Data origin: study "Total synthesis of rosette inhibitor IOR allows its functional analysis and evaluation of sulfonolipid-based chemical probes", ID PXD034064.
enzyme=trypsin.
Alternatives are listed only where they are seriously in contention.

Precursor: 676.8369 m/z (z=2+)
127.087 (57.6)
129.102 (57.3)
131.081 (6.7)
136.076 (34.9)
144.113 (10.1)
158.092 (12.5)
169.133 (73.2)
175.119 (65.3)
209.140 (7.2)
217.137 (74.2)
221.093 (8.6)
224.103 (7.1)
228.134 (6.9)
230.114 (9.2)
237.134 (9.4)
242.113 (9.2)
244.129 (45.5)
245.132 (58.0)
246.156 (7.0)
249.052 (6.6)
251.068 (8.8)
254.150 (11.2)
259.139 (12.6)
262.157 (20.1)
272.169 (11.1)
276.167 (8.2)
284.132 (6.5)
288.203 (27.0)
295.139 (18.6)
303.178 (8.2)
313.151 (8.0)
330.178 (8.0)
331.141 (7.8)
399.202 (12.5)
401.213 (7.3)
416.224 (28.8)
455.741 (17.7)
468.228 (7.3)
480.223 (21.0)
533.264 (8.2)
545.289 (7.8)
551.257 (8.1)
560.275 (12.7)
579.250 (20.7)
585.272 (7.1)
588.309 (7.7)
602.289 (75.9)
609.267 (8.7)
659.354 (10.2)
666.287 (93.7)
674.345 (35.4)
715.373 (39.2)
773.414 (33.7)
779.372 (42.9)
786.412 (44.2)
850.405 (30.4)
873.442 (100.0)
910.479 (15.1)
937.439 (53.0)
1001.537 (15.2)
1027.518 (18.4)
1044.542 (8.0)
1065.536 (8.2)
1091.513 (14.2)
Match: LMK(+43.01)SAIGEGM(+15.99)TR
Assignment confidence: 90%
Modified residues: carbamylation on K3 and oxidation on M10; Bonds covered: 9 of 11; Protein: Vacuolar proton pump subunit B (PTSG_07986, F2UGX4); Position in protein: 384-395; Organism: Salpingoeca rosetta
Peak annotations:
* 158.092 = y1-NH3
* 175.119 = y1
* 217.137 = a2
* 245.132 = b2
* 259.139 = y2-NH3
* 276.167 = y2
* 330.178 = K(+43.01)SA internal
* 399.202 = b3-NH3
* 416.224 = y4-CH4SO
* 480.223 = y4
* 602.289 = y6-CH4SO
* 609.267 = y5
* 666.287 = y6
* 715.373 = y7-CH4SO
* 779.372 = y7
* 786.412 = y8-CH4SO
* 850.405 = y8
* 873.442 = b8
* 937.439 = y9
* 1044.542 = y10-CH4SO
* 1091.513 = y10-NH3